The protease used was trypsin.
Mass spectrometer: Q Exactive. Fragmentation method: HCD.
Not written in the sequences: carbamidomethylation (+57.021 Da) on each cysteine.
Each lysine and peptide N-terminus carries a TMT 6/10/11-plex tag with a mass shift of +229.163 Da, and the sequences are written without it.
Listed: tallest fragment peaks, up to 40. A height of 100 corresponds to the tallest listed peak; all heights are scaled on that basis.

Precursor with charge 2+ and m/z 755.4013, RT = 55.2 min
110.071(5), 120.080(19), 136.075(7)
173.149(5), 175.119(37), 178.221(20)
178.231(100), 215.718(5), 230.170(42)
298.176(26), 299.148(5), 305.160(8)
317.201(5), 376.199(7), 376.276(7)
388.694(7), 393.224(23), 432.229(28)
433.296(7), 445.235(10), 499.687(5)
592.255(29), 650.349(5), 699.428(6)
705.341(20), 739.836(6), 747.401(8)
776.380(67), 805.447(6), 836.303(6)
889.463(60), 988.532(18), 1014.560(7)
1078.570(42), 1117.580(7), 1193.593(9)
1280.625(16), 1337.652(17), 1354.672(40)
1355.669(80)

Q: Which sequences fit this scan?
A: SDCLALVEAFR (confidence 99%)

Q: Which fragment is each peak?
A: 776.380 b5, 889.463 b6, 1078.570 y9, 230.170 cleaved tag, 175.119 y1, 592.255 b3, 432.229 b2, 393.224 y3, 705.341 b4, 120.080 F immonium, 988.532 b7, 1193.593 y10, 305.160 y2-NH3, 1117.580 b8, 376.199 y3-NH3, 805.447 y7, 317.201 b1

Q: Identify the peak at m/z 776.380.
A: Assignment for m/z 776.380: b5, i.e. the first 5 residues (SDCLA), charge 1+.

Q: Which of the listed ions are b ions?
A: b1, b2, b3, b4, b5, b6, b7 and b8.